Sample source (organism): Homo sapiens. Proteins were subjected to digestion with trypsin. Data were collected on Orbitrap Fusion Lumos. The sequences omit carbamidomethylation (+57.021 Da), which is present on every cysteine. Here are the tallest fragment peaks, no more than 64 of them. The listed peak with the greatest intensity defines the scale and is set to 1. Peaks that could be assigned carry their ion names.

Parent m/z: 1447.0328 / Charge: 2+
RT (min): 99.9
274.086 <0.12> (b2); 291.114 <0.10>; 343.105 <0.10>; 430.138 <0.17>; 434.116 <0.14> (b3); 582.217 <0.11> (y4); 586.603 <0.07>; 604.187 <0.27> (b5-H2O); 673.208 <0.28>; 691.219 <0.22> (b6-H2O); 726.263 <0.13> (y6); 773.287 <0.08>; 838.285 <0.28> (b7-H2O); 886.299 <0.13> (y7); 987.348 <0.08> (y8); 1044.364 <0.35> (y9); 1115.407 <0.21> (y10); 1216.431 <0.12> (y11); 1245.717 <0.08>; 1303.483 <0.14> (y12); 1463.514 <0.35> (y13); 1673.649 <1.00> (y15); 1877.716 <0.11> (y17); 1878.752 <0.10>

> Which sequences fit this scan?
(ac)-ACCSTSFCGFPICSTAGTCGSSCCR
Match probability: 0.99
Other candidates: none close

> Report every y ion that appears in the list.
y4, y6, y7, y8, y9, y10, y11, y12, y13, y15 and y17.

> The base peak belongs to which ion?
The signal at m/z 1673.649 is annotated y15: the last 15 residues (PICSTAGTCGSSCCR), charge 1+.

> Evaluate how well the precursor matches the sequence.
The mass error is -0.4 ppm, as the calculated m/z is 1447.0334.

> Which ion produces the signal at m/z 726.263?
The peak at m/z 726.263 belongs to y6, i.e. the last 6 residues (GSSCCR), charge 1+.